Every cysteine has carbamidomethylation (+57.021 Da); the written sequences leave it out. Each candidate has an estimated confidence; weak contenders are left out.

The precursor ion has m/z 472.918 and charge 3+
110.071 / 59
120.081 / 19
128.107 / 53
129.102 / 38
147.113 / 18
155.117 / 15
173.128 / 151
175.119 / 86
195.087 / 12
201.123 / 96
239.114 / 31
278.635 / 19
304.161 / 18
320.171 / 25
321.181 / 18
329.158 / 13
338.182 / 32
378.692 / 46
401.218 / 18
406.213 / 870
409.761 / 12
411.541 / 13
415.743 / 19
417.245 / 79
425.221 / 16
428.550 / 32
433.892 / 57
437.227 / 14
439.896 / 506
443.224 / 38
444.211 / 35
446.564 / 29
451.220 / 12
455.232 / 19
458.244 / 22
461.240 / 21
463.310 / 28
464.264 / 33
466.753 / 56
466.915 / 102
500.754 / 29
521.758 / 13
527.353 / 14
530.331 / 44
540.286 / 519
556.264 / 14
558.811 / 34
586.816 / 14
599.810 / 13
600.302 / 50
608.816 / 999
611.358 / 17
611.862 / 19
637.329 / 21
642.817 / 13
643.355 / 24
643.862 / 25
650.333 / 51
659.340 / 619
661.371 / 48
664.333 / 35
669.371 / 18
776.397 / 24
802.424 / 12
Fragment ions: 608.816 (y9++), 406.213 (y9+++), 659.340 (y10++), 540.286 (y8++), 439.896 (y10+++), 173.128 (a2), 466.915 (precursor-H2O+++), 201.123 (b2), 175.119 (y1), 417.245 (y3), 110.071 (Imm-H), 466.753 (y7++), 650.333 (y10-H2O++), 600.302 (y9-NH3++), 661.371 (y5), 378.692 (b6++), 530.331 (y4), 444.211 (b7++), 338.182 (b3), 239.114 (internal TH), 500.754 (b8++), 320.171 (b3-H2O), 643.355 (y5-H2O), 776.397 (y6), 458.244 (y7-NH3++), 120.081 (Imm-F), 321.181 (b5++), 304.161 (y2), 556.264 (internal HFRD), 599.810 (y9-H2O++)
Sequence: VTHFRDMLLER
Certainty: 0.99
Mods: none | Elemental formula: C62H101N19O17S | Bonds covered: 10 of 10 | Residues the ladder does not order: none

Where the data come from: Conditions of this sample: run type: standard. Fragmented using HCD. Origin: chemical peptide synthesis.